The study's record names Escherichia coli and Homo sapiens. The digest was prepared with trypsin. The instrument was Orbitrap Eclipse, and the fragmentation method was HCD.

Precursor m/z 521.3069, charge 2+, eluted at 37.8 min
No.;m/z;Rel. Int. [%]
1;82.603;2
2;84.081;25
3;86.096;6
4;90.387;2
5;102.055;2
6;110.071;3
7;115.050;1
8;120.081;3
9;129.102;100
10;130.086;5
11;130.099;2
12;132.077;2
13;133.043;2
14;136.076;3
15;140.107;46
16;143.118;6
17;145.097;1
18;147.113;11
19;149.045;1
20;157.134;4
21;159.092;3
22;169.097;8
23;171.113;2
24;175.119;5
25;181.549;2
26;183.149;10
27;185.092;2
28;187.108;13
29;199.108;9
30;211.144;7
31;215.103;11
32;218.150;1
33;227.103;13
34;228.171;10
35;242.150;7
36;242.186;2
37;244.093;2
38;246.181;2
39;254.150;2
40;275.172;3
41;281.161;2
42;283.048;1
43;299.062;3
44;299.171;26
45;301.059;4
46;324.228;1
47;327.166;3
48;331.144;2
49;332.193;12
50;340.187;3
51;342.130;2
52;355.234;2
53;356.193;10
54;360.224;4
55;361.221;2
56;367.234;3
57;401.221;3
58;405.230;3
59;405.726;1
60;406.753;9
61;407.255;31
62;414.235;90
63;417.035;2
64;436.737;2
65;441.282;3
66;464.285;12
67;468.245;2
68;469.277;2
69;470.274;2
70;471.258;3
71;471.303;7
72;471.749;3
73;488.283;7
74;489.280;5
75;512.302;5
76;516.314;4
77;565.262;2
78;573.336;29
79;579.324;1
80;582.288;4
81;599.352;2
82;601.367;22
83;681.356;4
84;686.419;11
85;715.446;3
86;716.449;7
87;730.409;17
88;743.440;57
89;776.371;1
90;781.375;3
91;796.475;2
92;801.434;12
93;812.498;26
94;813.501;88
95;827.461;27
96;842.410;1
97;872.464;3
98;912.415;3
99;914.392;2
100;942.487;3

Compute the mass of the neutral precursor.
The value is 1040.599 Da, the product of (m/z − 1.00728) and 2.

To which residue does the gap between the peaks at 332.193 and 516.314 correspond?
Delta = 184.121; match: lysine (K) with propionylation (residue mass 184.121).

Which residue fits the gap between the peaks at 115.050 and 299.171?
Spacing 184.121 -> lysine (K) with propionylation, residue mass 184.121.

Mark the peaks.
{"y1 +K": 147.11, "y2 +A": 218.15, "y3 +G": 275.17, "y4 +G": 332.19, "y5 +K[Propionyl]": 516.31, "y6 +G": 573.34, "y7 +L": 686.42, "y8 +G": 743.44, "y9^2 +K[Propionyl]": 464.29, "b2 +GG": 115.05, "b3 +K[Propionyl]": 299.17, "b4 +G": 356.19, "b5 +L": 469.28, "y1-18": 129.10, "y1-17": 130.09, "b3-18": 281.16, "a5": 441.28, "precursor-18^2": 512.30, "K[Propionyl]GL internal": 355.23, "Imm-K-17": 84.08, "Imm-L/I": 86.10}

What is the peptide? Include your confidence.
1. GGK[Propionyl]GLGK[Propionyl]GGAK	0.90

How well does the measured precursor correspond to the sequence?
Compared with the calculated m/z (521.3062), the error amounts to +1.3 ppm.